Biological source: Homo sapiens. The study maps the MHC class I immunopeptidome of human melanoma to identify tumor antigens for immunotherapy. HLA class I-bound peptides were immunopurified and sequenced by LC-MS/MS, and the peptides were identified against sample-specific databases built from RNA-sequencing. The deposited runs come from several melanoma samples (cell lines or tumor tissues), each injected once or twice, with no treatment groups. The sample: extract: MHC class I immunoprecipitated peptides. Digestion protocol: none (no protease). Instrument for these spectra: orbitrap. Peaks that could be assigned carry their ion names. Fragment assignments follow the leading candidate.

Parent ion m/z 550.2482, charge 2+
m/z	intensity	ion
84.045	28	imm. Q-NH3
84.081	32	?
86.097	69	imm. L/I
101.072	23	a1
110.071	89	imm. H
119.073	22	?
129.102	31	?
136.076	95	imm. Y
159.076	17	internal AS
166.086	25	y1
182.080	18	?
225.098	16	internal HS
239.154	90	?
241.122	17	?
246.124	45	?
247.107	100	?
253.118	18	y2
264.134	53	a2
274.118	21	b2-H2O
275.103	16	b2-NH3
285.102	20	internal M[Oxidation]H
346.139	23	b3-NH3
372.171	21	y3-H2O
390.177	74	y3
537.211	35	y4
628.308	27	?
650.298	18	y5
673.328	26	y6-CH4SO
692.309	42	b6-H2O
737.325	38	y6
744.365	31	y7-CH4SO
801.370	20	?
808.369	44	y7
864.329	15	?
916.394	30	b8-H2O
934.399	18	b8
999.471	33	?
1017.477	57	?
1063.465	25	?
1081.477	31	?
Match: QYASLM[Oxidation]HSF
Posterior probability: 99%
Mods: oxidation on M6; Molecular formula: C49H70N12O15S; Calculated monoisotopic mass: 1098.4804 Da; Explained intensity: 61%; Precursor neutral mass: 1098.482 Da